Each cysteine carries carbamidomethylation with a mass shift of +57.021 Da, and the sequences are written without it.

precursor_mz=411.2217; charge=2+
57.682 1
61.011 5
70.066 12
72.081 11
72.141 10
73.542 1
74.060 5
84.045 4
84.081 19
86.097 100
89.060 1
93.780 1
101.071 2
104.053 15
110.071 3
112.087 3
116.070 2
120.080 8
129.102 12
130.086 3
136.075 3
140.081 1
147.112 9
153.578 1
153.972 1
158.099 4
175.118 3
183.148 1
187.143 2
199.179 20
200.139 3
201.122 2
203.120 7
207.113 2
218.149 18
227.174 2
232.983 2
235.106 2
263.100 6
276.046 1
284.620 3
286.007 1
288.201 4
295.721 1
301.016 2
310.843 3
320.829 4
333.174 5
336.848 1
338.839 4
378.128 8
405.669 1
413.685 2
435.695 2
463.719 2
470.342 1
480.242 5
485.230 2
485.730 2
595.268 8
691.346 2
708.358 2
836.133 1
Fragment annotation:
y1 +K: 147.112
y2 +A: 218.149
y3 +D: 333.174
y4 +F: 480.242
y5 +D: 595.268
y6 +L: 708.358
b2 +LL: 227.174
y1-H2O: 129.102
y1-NH3: 130.086
y2-H2O: 200.139
y2-NH3: 201.122
a2: 199.179
int. DF-CO: 235.106
int. DF: 263.100
int. DFD: 378.128
imm. K-NH3: 84.081
imm. L/I: 86.097
imm. F: 120.080
ID: LLDFDAK
How sure: 0.99
Alternative assignments: n/a
Modified residues: none
Formula: C38H60N8O12
Bond coverage: 6 of 6
Source protein: Molybdopterin-synthase adenylyltransferase (thiF, A0A0K2GCY6)
Residues: 223-229
Observed mass: 820.429 Da
Order not shown by the fragments: none

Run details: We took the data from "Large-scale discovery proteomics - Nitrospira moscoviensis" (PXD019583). The sample was obtained from Nitrospira moscoviensis. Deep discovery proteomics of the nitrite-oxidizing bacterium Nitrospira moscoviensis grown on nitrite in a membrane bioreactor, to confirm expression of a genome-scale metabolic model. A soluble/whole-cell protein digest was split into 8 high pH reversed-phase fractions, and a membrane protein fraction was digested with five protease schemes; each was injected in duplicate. The sample: run type: fraction series; strain: M-1; genome: NZ_CP011801.1; material: cells; medium: NOB mineral salts medium with nitrite; setting: membrane bioreactor, steady state; extract: soluble protein fraction, high pH reversed-phase fractionated; fraction: high pH fraction 4. The enzyme used for digestion was trypsin. The instrument used was Q Exactive.